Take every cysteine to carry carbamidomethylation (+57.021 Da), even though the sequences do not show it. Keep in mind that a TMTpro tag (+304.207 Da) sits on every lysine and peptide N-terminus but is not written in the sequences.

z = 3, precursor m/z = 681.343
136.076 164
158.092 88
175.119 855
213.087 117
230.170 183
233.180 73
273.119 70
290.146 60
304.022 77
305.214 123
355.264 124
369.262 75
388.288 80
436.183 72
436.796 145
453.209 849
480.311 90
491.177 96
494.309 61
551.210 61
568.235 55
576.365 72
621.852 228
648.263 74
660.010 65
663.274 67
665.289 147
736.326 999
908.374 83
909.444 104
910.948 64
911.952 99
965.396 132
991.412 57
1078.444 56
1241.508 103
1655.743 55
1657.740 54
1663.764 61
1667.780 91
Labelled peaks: 175.119 y1 +R, 290.146 y2 +D, 453.209 y3 +Y, 568.235 y4 +D, 665.289 y5 +P, 736.326 y6 +A, 908.374 y8 +GD, 369.262 b1++ +K, 494.309 b3++ +YS, 158.092 y1-NH3, 273.119 y2-NH3, 436.183 y3-NH3, 551.210 y4-NH3, 648.263 y5-NH3, 991.412 y9-CH4SO, 1078.444 y10-CH4SO, 1241.508 y11-CH4SO, 660.010 prec-CH4SO+++, 213.087 internal PD, 491.177 internal PDYD, 136.076 Imm-Y, 305.214 intact tag
Best match: KYSM[Oxidation]GDAPDYDR, probability 99%
Share of listed intensity explained: 71% | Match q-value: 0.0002 | Precursor neutral mass: 2041.007 Da | Residues the ladder does not order: Y2-S3, G5-D6

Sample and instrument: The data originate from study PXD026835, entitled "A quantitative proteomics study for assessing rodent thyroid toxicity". Sample origin: Rattus norvegicus. Conditions of this sample: strain: Wistar (RjHan:WI), male; material: liver; fraction: 2. Enzyme used for proteolysis: trypsin. Instrument and fragmentation method: Q Exactive HF, HCD.